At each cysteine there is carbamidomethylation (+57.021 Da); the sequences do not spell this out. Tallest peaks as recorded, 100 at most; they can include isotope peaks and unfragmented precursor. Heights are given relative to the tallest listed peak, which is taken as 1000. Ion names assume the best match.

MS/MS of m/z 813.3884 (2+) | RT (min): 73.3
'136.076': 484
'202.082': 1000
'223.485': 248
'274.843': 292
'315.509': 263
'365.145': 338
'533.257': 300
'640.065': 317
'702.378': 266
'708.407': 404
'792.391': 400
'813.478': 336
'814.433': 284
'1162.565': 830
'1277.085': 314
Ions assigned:
533.257: y9^2
1162.565: y10 +P
202.082: b2 +SN
365.145: b3 +Y
136.076: imm. Y
First choice: SNYVPPPETYTTEK
Confidence: 90%
From protein: UPF0690 protein C1orf52 (C1orf52, Q8N6N3); Position in protein: 102-115

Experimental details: Sample source (organism): Homo sapiens. Proteins were subjected to digestion with trypsin. Note that the data were acquired on Orbitrap Fusion Lumos with HCD fragmentation.